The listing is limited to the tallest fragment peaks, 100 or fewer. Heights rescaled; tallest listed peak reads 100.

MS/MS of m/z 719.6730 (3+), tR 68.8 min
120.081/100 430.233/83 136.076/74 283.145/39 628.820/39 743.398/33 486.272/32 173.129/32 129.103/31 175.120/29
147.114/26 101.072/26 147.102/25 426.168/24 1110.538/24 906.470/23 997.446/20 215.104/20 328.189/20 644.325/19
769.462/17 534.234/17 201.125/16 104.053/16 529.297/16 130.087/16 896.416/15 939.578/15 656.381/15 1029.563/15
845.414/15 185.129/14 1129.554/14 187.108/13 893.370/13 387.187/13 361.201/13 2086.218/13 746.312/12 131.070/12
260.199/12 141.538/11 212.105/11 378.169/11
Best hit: QNYQPDFINMYVDVPGEK (0.99)
Error: +4.0 ppm; Intensity explained: 52%; Organism: Saccharomyces cerevisiae; Precursor neutral mass: 2155.997 Da
Identified fragments: y1 (147.11) | y4 (430.23) | y5 (529.30) | y6 (644.33) | y7 (743.40) | y8 (906.47) | b4 (534.23) | b6 (746.31) | b7 (893.37) | y1-H2O (129.10) | y1-NH3 (130.09) | a1 (101.07) | int. VD-CO (187.11) | int. VD (215.10) | int. YVD (378.17) | immonium M (104.05) | immonium F (120.08) | immonium Y (136.08)
Apparently also in the isolation window: SIADLGLIGLPNAGK, 2+, precursor 719.92. Ions: b2 (201.13) | b4 (387.19) | y5 (486.27) | y7 (656.38) | y8 (769.46)

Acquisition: The sample was taken from Saccharomyces cerevisiae. Experimental condition: material: mitochondria; genotype: wild type; method: Orbitrap Exploris 480, DDA positive mode. Digest: trypsin. Fragmented by HCD.